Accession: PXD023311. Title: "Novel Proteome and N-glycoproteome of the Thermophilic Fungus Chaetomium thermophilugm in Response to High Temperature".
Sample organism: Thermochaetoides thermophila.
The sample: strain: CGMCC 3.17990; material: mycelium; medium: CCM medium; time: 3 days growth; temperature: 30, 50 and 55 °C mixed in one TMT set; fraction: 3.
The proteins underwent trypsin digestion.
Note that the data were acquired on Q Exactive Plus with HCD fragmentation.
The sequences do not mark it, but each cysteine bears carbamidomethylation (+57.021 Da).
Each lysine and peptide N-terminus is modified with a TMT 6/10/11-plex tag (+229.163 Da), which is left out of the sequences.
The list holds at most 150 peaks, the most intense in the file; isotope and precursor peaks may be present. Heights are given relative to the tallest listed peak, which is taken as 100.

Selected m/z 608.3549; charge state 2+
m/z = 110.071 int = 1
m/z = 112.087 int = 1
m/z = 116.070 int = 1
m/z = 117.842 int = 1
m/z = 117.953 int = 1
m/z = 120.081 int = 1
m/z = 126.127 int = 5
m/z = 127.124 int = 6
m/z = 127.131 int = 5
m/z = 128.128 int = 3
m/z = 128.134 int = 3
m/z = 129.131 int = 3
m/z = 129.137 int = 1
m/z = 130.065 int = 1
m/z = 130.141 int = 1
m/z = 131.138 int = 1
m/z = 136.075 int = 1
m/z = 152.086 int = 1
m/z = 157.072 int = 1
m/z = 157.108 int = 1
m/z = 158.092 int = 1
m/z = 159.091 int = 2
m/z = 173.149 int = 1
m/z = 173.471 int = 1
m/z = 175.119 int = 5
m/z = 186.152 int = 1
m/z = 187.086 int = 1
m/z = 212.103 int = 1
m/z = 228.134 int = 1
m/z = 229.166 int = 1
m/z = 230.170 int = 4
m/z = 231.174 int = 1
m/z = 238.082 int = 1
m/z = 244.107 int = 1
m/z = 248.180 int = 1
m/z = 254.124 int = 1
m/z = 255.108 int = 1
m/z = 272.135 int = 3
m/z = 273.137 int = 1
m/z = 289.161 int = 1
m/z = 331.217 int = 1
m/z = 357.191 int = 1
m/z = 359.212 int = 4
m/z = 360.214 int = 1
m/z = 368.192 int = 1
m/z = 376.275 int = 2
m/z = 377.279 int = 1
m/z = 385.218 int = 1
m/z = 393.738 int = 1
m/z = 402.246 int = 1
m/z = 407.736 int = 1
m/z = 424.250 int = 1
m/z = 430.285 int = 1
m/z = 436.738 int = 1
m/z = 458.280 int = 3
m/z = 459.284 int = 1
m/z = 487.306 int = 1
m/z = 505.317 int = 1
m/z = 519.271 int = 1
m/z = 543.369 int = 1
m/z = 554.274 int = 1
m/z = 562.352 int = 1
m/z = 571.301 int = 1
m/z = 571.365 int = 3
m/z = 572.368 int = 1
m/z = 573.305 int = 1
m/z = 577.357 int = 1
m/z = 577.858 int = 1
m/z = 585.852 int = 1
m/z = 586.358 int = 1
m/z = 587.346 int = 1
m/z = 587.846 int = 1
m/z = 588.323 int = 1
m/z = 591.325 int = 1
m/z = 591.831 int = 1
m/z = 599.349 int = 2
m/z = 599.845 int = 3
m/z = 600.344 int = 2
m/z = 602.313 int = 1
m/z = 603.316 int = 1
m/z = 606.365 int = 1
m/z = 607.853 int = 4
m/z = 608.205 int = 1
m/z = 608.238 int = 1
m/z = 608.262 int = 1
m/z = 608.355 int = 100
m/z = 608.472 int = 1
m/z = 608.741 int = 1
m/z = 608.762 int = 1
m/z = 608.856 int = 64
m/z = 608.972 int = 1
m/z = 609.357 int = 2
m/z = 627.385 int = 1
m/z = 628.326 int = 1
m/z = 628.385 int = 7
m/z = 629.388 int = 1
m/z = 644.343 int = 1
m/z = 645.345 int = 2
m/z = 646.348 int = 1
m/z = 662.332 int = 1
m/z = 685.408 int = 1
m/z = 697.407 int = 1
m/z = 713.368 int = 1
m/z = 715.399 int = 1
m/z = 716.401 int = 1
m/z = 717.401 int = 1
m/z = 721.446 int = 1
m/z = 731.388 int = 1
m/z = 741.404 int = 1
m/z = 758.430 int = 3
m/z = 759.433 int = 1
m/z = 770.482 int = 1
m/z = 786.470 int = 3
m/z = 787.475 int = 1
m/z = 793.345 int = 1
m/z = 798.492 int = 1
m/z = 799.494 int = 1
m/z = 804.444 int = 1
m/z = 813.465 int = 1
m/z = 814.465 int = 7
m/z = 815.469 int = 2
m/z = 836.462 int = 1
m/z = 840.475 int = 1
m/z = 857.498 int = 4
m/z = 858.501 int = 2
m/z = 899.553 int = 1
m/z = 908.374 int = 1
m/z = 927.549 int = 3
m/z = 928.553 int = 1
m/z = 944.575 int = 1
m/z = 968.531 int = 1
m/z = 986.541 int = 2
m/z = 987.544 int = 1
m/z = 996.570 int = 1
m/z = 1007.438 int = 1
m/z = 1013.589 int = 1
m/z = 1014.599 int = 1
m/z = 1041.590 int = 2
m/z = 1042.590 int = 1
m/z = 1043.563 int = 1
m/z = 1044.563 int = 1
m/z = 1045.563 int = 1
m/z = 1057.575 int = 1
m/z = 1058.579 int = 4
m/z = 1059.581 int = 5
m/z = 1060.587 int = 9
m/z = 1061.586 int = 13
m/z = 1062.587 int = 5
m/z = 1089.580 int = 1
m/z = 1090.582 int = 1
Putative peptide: EVLGWLNR
Match confidence: 99%
Mods: only the fixed ones
Chemical formula: C53[13C]4H91N14[15N]O14
Precursor mass error: -1.8 ppm
Explained intensity: 60%
Backbone bonds with an ion: 7 of 7
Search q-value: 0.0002
Source protein: Chromatin modification-related protein EAF6 (CTHT_0056650, G0SCB7)
Annotation:
ion	m/z
y1 +R	175.119
y2 +N	289.161
y3 +L	402.246
y4 +W	588.323
y5 +G	645.345
y6 +L	758.430
y7 +V	857.498
b1 +E	359.212
b2 +V	458.280
b3 +L	571.365
b4 +G	628.385
b5 +W	814.465
b6 +L	927.549
b7 +N	1041.590
y1-H2O	157.108
y1-NH3	158.092
y2-NH3	272.135
y3-NH3	385.218
y4-NH3	571.301
y6-NH3	741.404
y7-NH3	840.475
a1	331.217
a2	430.285
a3	543.369
a5	786.470
a6	899.553
a7	1013.589
precursor-H2O++	599.349
precursor-NH3++	599.845
precursor++	608.355
int. LN	228.134
int. GW	244.107
int. LGW	357.191
immonium R-NH3	112.087
immonium W	159.091
whole tag	230.170
tag reporter	126.127
tag reporter	127.124
tag reporter	127.131
tag reporter	128.128
tag reporter	128.134
tag reporter	129.131
tag reporter	129.137
tag reporter	130.141
tag reporter	131.138
whole tag iso1	231.174
y2-NH3 iso1	273.137
b1 iso1	360.214
b2 iso1	459.284
b3 iso1	572.368
precursor-NH3++ iso1	600.344
b4 iso1	629.388
y5 iso1	646.348
y6 iso1	759.433
a5 iso1	787.475
b5 iso1	815.469
y7 iso1	858.501
b6 iso1	928.553
a7 iso1	1014.599
b7 iso1	1042.590